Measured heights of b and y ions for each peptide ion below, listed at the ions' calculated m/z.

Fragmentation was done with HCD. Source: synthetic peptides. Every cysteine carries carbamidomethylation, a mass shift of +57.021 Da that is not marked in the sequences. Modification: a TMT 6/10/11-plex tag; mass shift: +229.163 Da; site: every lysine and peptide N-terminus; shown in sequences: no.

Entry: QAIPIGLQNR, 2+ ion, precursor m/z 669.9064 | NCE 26
175.119:15 = y1
358.229:38 = b1
429.266:37 = b2
542.350:100 = b3
587.326:8 = y5
752.487:10 = b5
797.463:100 = y7
809.508:7 = b6
910.547:15 = y8
922.592:9 = b7
981.584:34 = y9
1050.651:4 = b8

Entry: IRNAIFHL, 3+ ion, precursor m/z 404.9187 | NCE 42
132.102:10 = y1
250.181:22 = b2^2
269.161:18 = y2
307.203:73 = b3^2
342.721:100 = b4^2
343.254:9 = b1
399.263:31 = b5^2
416.229:3 = y3
472.798:5 = b6^2
529.313:2 = y4
613.398:12 = b3
684.435:25 = b4
797.519:14 = b5

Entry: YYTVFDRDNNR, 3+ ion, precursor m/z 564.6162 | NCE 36
175.119:54 = y1
289.162:9 = y2
337.670:90 = y5^2
393.234:36 = b1
395.184:8 = y6^2
403.205:67 = y3
468.718:6 = y7^2
518.232:32 = y4
556.297:53 = b2
568.776:6 = y9^2
587.808:7 = b7^2
645.322:33 = b8^2
650.307:23 = y10^2
657.345:100 = b3
674.333:7 = y5
702.343:15 = b9^2
756.413:39 = b4
759.365:37 = b10^2
903.481:3 = b5
1018.508:33 = b6
1035.497:2 = y8

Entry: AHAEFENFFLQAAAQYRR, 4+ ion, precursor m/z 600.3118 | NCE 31
175.119:11 = y1
219.637:34 = b2^2
255.155:27 = b3^2
301.207:9 = b1
319.677:100 = b4^2
347.193:1 = y5^2
382.712:3 = y6^2
393.211:42 = b5^2
418.230:8 = y7^2
438.266:51 = b2
457.732:39 = b6^2
482.260:25 = y8^2
509.303:18 = b3
514.754:45 = b7^2
538.802:53 = y9^2
587.634:1 = y14^3
588.288:22 = b8^2
612.336:85 = y10^2
622.342:1 = y4
638.346:44 = b4
661.822:3 = b9^2
685.870:52 = y11^2
693.379:2 = y5
718.364:2 = b10^2
742.891:84 = y12^2
764.416:2 = y6
785.414:10 = b5
807.413:50 = y13^2
835.453:3 = y7
880.947:52 = y14^2
914.457:9 = b6
945.468:13 = y15^2
963.512:2 = y8
980.987:4 = y16^2
1028.500:7 = b7
1076.596:1 = y9
1175.568:2 = b8

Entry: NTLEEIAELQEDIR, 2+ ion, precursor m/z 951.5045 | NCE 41
175.119:35 = y1
288.203:100 = y2
344.213:23 = b1
403.230:6 = y3
445.261:22 = b2
532.273:2 = y4
558.345:13 = b3
687.387:22 = b4
773.415:9 = y6
816.430:39 = b5
902.458:2 = y7
929.514:12 = b6
973.495:5 = y8
1000.551:9 = b7
1086.579:5 = y9
1129.594:8 = b8
1215.622:4 = y10
1242.678:2 = b9
1344.664:3 = y11
1457.748:2 = y12
1558.796:1 = y13

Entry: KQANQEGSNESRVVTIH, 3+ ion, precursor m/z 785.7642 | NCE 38
156.077:100 = y1
269.161:7 = y2
294.218:4 = b1^2
358.247:6 = b2^2
370.208:5 = y3
393.766:8 = b3^2
450.787:12 = b4^2
514.816:12 = b5^2
579.338:20 = b6^2
587.428:5 = b1
607.848:4 = b7^2
651.364:5 = b8^2
708.386:5 = b9^2
715.487:2 = b2
772.907:8 = b10^2
811.478:7 = y7
816.423:2 = b11^2
894.474:7 = b12^2
900.567:4 = b4
944.008:5 = b13^2
993.542:6 = b14^2
1044.066:16 = b15^2
1054.564:3 = y9
1100.608:20 = b16^2
1198.617:8 = y11
1327.660:4 = y12
1569.762:2 = y14

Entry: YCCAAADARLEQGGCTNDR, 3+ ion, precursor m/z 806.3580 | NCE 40
175.119:88 = y1
290.146:9 = y2
393.234:21 = b1
404.189:6 = y3
505.237:7 = y4
553.264:19 = b2
634.789:6 = b9^2
665.267:3 = y5
688.820:100 = y12^2
713.295:20 = b3
722.289:9 = y6
746.334:4 = y13^2
755.853:8 = b11^2
779.310:29 = y7
784.332:27 = b4
817.371:3 = y15^2
852.890:5 = y16^2
855.369:24 = b5
876.903:7 = b14^2
907.369:20 = y8
926.406:16 = b6
1012.920:8 = y18^2
1036.411:20 = y9
1041.433:54 = b7
1112.470:6 = b8
1121.978:6 = b18^2
1149.495:22 = y10

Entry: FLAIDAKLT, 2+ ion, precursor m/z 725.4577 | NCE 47
377.239:100 = b1
490.323:82 = b2
561.360:77 = b3
590.407:10 = y3
609.387:5 = b7^2
661.445:24 = y4
674.444:16 = b4
776.472:10 = y5
789.471:64 = b5
860.508:12 = b6
889.556:5 = y6
960.593:5 = y7
1073.677:2 = y8

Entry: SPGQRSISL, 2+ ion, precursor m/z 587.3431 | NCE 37
132.102:11 = y1
219.134:43 = y2
317.202:100 = b1
378.222:44 = b5^2
414.255:1 = b2
421.738:26 = b6^2
429.246:5 = y8^2
471.276:13 = b3
478.280:18 = b7^2
521.796:36 = b8^2
575.351:4 = y5
599.335:22 = b4
703.410:2 = y6
760.431:4 = y7
857.484:63 = y8
955.552:1 = b7

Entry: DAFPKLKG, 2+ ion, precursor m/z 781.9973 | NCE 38
345.197:62 = b1
416.234:69 = b2
433.297:27 = y2
500.850:70 = y5^2
509.310:9 = b5^2
546.381:19 = y3
563.303:63 = b3
574.384:23 = y6^2
609.902:87 = y7^2
744.481:21 = b7^2
903.639:9 = y4
1000.692:100 = y5
1017.613:15 = b5
1130.697:10 = b6
1218.797:21 = y7

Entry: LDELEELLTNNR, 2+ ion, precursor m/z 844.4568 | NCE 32
175.119:29 = y1
289.162:9 = y2
343.254:49 = b1
403.205:8 = y3
458.281:100 = b2
504.252:20 = y4
587.324:46 = b3
617.337:16 = y5
700.408:28 = b4
730.421:40 = y6
829.450:45 = b5
859.463:37 = y7
958.493:69 = b6
988.506:26 = y8
1071.577:51 = b7
1101.590:40 = y9
1184.661:42 = b8
1230.632:75 = y10
1285.709:11 = b9
1345.659:54 = y11
1399.752:6 = b10
1513.795:18 = b11

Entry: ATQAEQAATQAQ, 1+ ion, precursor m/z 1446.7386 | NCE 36
147.076:4 = y1
218.114:3 = y2
301.207:31 = b1
402.255:33 = b2
530.314:64 = b3
601.351:58 = b4
730.393:78 = b5
858.452:100 = b6
929.489:69 = b7
1000.526:40 = b8
1101.574:13 = b9
1229.632:6 = b10

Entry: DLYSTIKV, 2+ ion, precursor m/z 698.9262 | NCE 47
345.197:100 = b1
458.281:35 = b2
475.344:18 = y2
588.428:6 = y3
621.345:21 = b3
689.476:3 = y4
708.377:19 = b4
776.508:5 = y5
809.424:11 = b5
922.508:2 = b6
939.571:2 = y6

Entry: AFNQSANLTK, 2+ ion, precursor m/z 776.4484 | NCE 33
301.207:100 = b1
376.276:89 = y1
448.276:56 = b2
477.323:83 = y2
562.319:44 = b3
590.407:34 = y3
690.377:46 = b4
704.450:42 = y4
775.488:39 = y5
848.446:32 = b6
862.520:50 = y6
962.489:38 = b7
990.578:23 = y7
1075.573:28 = b8
1104.621:28 = y8
1176.621:18 = b9
1251.689:29 = y9